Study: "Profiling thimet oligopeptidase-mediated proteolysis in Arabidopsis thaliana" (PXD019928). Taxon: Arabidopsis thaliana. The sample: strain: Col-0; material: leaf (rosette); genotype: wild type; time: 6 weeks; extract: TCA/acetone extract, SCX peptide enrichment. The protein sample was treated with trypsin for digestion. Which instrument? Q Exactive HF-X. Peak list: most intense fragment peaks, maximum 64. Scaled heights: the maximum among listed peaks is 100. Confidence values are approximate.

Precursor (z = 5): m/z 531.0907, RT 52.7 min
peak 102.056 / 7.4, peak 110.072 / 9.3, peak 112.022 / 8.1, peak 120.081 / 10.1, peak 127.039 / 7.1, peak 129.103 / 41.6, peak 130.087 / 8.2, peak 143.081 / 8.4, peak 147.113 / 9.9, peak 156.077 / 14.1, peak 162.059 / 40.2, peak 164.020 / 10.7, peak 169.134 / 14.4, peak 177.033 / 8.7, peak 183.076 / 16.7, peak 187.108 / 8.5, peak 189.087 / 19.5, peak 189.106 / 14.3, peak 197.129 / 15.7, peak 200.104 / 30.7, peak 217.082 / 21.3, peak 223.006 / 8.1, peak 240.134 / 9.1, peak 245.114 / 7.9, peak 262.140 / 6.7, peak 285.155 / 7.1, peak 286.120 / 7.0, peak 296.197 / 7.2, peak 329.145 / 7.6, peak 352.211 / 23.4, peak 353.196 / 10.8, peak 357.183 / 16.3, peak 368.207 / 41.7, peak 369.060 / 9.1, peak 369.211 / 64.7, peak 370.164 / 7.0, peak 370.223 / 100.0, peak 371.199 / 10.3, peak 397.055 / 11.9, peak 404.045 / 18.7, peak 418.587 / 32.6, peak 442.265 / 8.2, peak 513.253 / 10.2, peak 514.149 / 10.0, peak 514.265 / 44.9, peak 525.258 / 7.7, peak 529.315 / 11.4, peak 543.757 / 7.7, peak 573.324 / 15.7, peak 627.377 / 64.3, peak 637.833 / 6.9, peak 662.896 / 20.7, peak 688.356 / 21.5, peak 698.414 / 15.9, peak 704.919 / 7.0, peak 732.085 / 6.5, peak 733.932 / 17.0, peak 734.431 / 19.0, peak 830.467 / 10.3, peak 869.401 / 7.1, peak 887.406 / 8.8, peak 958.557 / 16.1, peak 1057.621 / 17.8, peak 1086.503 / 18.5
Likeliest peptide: AQEEVQKSADVAAAPVVKEKPITDK
Match confidence: 0.99
Formula: C115H195N31O40 | Calculated monoisotopic mass: 2650.4178 Da | Backbone bonds with an ion: 14 of 24 | Neutral mass: 2650.417 Da | Residues the ladder does not order: A1-Q2, V5-D10, P15-V16, E19-K20, P21-T23
Explained peaks: y1+ (147.113) | y2+ (262.140) | y5+ (573.324) | y7+ (830.467) | y8+ (958.557) | y9+ (1057.621) | y9++ (529.315) | y11++ (627.377) | y11+++ (418.587) | y12++ (662.896) | y12+++ (442.265) | y13++ (698.414) | y14++ (733.932) | y21+++ (732.085) | b2+ (200.104) | b3+ (329.145) | b10+ (1086.503) | b10++ (543.757) | y1-H2O+ (129.103) | y1-NH3+ (130.087) | y2-NH3+ (245.114) | b2-NH3+ (183.076) | int(AAP) (240.134) | int(PVV) (296.197) | immonium E (102.056) | y14++ isotope (734.431)